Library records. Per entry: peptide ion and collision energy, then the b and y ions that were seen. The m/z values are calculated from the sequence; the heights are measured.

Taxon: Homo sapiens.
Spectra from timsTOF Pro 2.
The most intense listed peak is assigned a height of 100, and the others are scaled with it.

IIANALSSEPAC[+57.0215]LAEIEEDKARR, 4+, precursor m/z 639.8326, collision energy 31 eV
227.1754	25	b2
412.2554	38	b4
483.2926	47	b5
508.7778	55	y8++
530.3521	25	y4
573.2991	62	y9++
596.3766	16	b6
608.8177	38	y10++
645.3791	29	y5
665.3597	32	y11++
683.4086	11	b7
745.3750	81	y12++
774.4217	5	y6
780.8936	88	y13++
829.4200	100	y14++
893.9412	45	y15++
899.4833	22	b9
937.4573	38	y16++
980.9733	39	y17++
1037.5153	32	y18++
1067.5731	26	b11
1073.0338	16	y19++
1078.0330	38	b20++

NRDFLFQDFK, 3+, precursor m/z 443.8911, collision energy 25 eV
271.1513	75	b2
294.1812	41	y2
386.1783	87	b3
409.2082	63	y3
533.2466	77	b4
537.2667	56	y4
646.3307	82	b5
684.3351	100	y5
797.4192	34	y6

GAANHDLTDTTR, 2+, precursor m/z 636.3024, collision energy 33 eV
276.1666	39	y2
314.1459	10	b4
377.2143	74	y3
451.2048	42	b5
492.2412	13	y4
566.2318	36	b6
593.2889	50	y5
679.3158	41	b7
706.3730	46	y6
780.3635	23	b8
821.4000	100	y7
895.3904	34	b9
958.4589	27	y8
996.4381	23	b10
1072.5018	22	y9
1097.4858	37	b11
1143.5389	25	y10

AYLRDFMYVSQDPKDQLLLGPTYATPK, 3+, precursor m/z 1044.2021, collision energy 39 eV
579.3137	75	y5
619.3198	82	b5
766.3882	31	b6
777.4141	58	y7
821.4642	89	y15++
834.4356	69	y8
857.9165	40	b14++
897.4287	33	b7
947.5197	62	y9
979.4593	96	b16++
986.5229	100	y18++
1036.0013	64	b17++
1060.4921	19	b8
1060.6038	35	y10
1092.5433	70	b18++
1149.0853	36	b19++
1159.5604	22	b9
1173.6877	10	y11
1177.5961	80	b20++
1276.6464	59	b22++
1374.6511	39	b11

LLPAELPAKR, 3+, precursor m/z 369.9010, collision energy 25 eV
227.1754	11	b2
236.1555	24	y4++
292.6976	11	y5++
303.2139	15	y2
357.2189	21	y6++
374.2510	64	y3
392.7374	11	y7++
441.2638	13	y8++
471.3038	100	y4
524.3079	7	b5
584.3879	51	y5
713.4304	72	y6
784.4676	78	y7
881.5203	6	y8

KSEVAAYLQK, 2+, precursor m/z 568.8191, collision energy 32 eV
275.1714	26	y2
345.1768	24	b3
388.2554	30	y3
444.2453	31	b4
551.3188	26	y4
586.3195	20	b6
622.3559	13	y5
693.3930	26	y6
749.3828	100	b7
792.4614	24	y7
862.4669	42	b8
921.5040	8	y8
990.5255	12	b9
1008.5360	24	y9

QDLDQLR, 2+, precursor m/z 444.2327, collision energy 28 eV
244.0928	12	b2
288.2030	16	y2
357.1768	7	b3
416.2616	100	y3
472.2038	9	b4
531.2885	84	y4
644.3726	46	y5
759.3995	42	y6

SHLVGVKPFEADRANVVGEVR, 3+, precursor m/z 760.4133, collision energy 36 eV
225.0982	50	b2
274.1874	27	y2
338.1823	31	b3
437.2507	26	b4
559.3198	5	y5
593.3204	36	y11++
593.3406	5	b6
772.4312	5	y7
779.9023	43	y14++
843.4683	36	y8
843.9497	31	y15++
921.9947	92	y17++
971.5289	100	y18++
1028.0709	78	y19++
1053.0605	40	b20++
1165.6365	14	b11

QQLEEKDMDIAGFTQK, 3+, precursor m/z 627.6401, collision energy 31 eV
275.1714	21	y2
376.2191	42	y3
523.2875	11	y4
559.2451	27	b9++
563.2659	28	y10++
580.3090	60	y5
627.3134	47	y11++
628.2937	50	b5
651.3057	25	b11++
651.3461	100	y6
691.8347	18	y12++
753.3506	19	b13++
756.3560	65	y13++
764.4301	33	y7
812.8980	42	y14++
871.4156	6	b7
876.9273	28	y15++
879.4570	31	y8
1010.4976	16	y9
1117.4830	24	b9
1125.5245	15	y10
1511.7046	6	y13

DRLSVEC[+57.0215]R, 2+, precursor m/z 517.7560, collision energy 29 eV
272.1353	25	b2
335.1496	38	y2
385.2194	21	b3
464.1922	21	y3
472.2514	36	b4
563.2606	31	y4
571.3198	37	b5
650.2927	90	y5
700.3624	93	b6
763.3767	100	y6
860.3931	8	b7

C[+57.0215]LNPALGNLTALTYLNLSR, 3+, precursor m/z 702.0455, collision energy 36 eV
274.1220	13	b2
375.2350	6	y3
388.1649	15	b3
485.2177	11	b4
489.2780	9	y4
490.2822	17	y8++
556.2548	8	b5
602.3621	46	y5
669.3389	14	b6
726.3604	9	b7
765.4254	31	y6
840.4033	9	b8
858.9858	8	y16++
866.4730	100	y7
953.4873	7	b9
979.5571	16	y8
1050.5942	15	y9
1054.5350	7	b10
1151.6418	26	y10
1264.7260	3	y11
1378.7689	5	y12
1435.7904	8	y13

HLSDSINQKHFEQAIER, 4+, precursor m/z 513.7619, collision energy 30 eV
304.1616	17	y2
338.1823	30	b3
417.2456	23	y3
453.2092	23	b4
488.2827	100	y4
515.2593	39	y8++
540.2413	87	b5
580.7940	27	b10++
616.3413	29	y5
643.3360	48	y10++
653.3253	18	b6
654.3282	4	b11++
700.3575	39	y11++
745.3839	26	y6
756.8995	44	y12++
800.4155	11	y13++
892.4523	44	y7
895.4268	16	b8
1029.5112	74	y8
1157.6062	22	y9

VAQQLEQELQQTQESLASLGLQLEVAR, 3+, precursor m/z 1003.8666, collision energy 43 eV
171.1128	58	b2
299.1714	100	b3
474.2671	27	y4
540.3140	50	b5
587.3511	34	y5
669.3566	61	b6
715.4097	14	y6
797.4152	19	b7
828.4938	34	y7
885.5153	42	y8
926.4578	36	b8
998.5993	30	y9
1039.5419	73	b9
1085.6313	62	y10
1156.6685	42	y11
1167.6005	23	b10
1269.7526	16	y12
1295.6591	7	b11
1485.8271	36	y14

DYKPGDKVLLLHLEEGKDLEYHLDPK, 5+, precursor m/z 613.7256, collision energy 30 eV
244.1656	79	y2
472.2766	63	y4
507.7664	56	y8++
508.7742	100	b9++
561.2667	82	b5
565.2798	6	y9++
565.3162	43	b10++
609.3355	23	y5
621.8583	46	b11++
657.8381	58	y11++
676.2937	48	b6
690.3877	48	b12++
722.3594	35	y12++
772.3988	25	y6
786.8807	64	y13++
804.3887	39	b7
843.4227	47	y14++
875.9724	58	b15++
901.4414	48	y7
903.4570	66	b8
904.4831	60	b16++
968.4942	53	y16++
1014.5255	41	y8
1016.5411	39	b9
1081.5782	48	y18++
1082.5861	44	b19++
1129.5524	34	y9
1131.1124	75	y19++
1443.7114	32	y12